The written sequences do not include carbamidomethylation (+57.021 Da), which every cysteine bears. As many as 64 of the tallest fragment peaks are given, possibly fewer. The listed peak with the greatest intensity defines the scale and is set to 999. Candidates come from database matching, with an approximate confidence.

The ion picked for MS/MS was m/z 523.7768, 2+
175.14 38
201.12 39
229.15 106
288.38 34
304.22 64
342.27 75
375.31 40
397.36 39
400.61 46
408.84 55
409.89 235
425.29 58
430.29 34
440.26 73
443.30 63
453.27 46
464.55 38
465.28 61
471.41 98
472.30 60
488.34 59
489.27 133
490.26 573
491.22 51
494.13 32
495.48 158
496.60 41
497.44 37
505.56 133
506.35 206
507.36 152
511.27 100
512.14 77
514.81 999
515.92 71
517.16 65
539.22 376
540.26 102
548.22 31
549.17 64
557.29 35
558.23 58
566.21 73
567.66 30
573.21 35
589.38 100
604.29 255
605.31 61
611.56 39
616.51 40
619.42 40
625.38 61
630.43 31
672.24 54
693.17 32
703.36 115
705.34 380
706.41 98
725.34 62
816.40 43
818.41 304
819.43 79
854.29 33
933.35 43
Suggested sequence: LDLTDNSLR
Est. probability: 0.99
PTMs: none
Matched intensity: 45%
Peak assignments:
* 175.14 = y1
* 375.31 = y3
* 489.27 = y4
* 604.29 = y5
* 705.34 = y6
* 818.41 = y7
* 409.89 = y7(2+)
* 229.15 = b2
* 342.27 = b3
* 443.30 = b4
* 558.23 = b5
* 672.24 = b6
* 425.29 = b4-H2O
* 201.12 = a2
* 514.81 = p-H2O(2+)
* 605.31 = y5+i
* 706.41 = y6+i
* 819.43 = y7+i

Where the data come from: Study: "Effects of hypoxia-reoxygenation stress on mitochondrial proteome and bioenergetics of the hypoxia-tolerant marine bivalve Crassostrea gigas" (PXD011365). Origin (species): Magallana gigas. The sample: material: gill mitochondria; extract: phosphoprotein-enriched mitochondrial proteins. The protein sample was treated with trypsin for digestion. Fragment masses are of low resolution, good to about 0.5 m/z.